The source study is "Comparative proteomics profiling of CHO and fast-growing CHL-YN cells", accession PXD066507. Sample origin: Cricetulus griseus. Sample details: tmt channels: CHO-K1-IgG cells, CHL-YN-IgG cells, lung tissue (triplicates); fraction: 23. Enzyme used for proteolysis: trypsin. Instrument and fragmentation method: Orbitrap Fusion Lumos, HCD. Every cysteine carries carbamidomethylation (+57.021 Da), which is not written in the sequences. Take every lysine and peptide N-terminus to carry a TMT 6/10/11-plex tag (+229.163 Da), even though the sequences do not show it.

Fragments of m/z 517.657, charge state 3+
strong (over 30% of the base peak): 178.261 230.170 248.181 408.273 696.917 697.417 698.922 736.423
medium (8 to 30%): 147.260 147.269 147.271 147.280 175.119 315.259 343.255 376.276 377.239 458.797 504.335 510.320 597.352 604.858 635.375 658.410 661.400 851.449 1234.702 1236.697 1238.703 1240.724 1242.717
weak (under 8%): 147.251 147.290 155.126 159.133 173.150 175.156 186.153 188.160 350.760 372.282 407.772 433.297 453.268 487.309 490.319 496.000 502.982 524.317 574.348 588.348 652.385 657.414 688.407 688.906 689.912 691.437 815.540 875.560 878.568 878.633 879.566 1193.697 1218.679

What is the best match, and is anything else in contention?
LKDTMQK (prob. 0.99)

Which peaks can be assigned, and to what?
whole tag 230.170
b3++ 408.273
y4 736.423
y1 376.276
y2 504.335
y6++ 604.858
b1 343.255
y3 635.375
a1 315.259
b4++ 458.797
y5 851.449
b3 815.540
b6++ 588.348
b5++ 524.317
b2++ 350.760
y2-NH3 487.309

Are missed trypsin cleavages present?
Total missed: 1 (after K2).

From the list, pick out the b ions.
b1, b2, b3, b4, b5 and b6.